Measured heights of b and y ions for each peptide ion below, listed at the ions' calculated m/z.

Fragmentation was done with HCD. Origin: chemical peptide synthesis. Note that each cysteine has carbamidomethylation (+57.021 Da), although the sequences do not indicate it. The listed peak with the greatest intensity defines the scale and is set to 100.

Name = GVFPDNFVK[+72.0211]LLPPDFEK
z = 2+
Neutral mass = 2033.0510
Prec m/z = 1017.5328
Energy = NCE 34
732.356[100] [y6],
845.440[13] [y7],
635.304[11] [y5],
1158.641[10] [y9],
423.224[5] [y3],
958.524[5] [y8],
1257.709[4] [y10],
147.113[3] [y1],
538.251[3] [y4],
157.097[2] [b2],
304.166[2] [b3],
276.155[1] [y2],
777.357[1] [b7],
1730.900[1] [y14],
1189.625[1] [b10],
1518.820[1] [y12],
1404.777[1] [y11],
630.288[1] [b6],
939.488[1] [y15^2],
1076.541[1] [b9],
516.245[1] [b5]

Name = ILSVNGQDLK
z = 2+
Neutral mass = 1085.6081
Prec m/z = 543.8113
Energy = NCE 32
860.447[100] [y8],
227.175[38] [b2],
973.531[9] [y9],
375.224[3] [y3],
773.415[2] [y7],
674.347[2] [y6],
147.113[2] [y1],
314.207[2] [b3],
260.197[1] [y2],
487.269[1] [y9^2],
560.304[1] [y5],
430.727[1] [y8^2],
503.282[1] [y4],
413.276[1] [b4],
584.340[1] [b6],
827.426[1] [b8],
387.211[1] [y7^2]

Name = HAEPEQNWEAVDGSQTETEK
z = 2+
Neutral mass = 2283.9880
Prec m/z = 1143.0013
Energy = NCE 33
209.103[100] [b2],
879.405[53] [y8],
994.432[49] [y9],
338.146[49] [b3],
1164.538[34] [y11],
806.343[32] [b7],
377.203[30] [y3],
1291.570[25] [b11],
147.113[24] [y1],
992.422[24] [b8],
607.293[20] [y5],
1121.465[19] [b9],
1293.580[19] [y12],
822.384[18] [y7],
1093.501[17] [y10],
1406.597[17] [b12],
692.300[15] [b6],
1192.502[14] [b10],
276.155[13] [y2],
1479.660[12] [y13],
506.246[12] [y4],
1593.703[12] [y14]

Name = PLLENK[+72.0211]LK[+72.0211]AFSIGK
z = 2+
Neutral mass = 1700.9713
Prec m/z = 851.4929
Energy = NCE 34
211.144[100] [b2],
204.134[58] [y2],
404.250[46] [y4],
622.356[31] [y6],
935.556[30] [y8],
822.472[26] [y7],
147.113[24] [y1],
551.319[24] [y5],
317.218[23] [y3],
453.271[22] [b4],
1491.842[20] [y12],
1378.758[19] [y11],
324.228[18] [b3],
1249.715[17] [y10],
1080.630[12] [b8],
880.514[10] [b7],
767.430[9] [b6],
567.314[9] [b5]

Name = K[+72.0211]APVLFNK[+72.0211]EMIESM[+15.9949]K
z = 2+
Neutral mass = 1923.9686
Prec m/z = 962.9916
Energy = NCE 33
272.160[100] [b2],
1344.617[92] [y10],
827.415[63] [y13^2],
1457.701[60] [y11],
381.180[56] [y3],
510.223[51] [y4],
1197.549[50] [y9],
369.213[45] [b3],
1653.823[42] [y13],
883.390[39] [y7],
754.347[38] [y6],
147.113[37] [y1],
468.282[32] [b4],
1083.506[29] [y8],
623.307[25] [y5],
294.148[21] [y2],
581.366[15] [b5]

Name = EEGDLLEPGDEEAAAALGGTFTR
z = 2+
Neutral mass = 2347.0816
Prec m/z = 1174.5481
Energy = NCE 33
1562.745[100] [y16],
638.326[26] [y6],
751.410[19] [y7],
1035.558[18] [y11],
822.447[18] [y8],
544.225[16] [b5],
431.141[14] [b4],
1293.643[14] [y13],
1691.787[13] [y17],
1164.601[12] [y12],
893.484[11] [y9],
175.119[11] [y1],
657.309[11] [b6]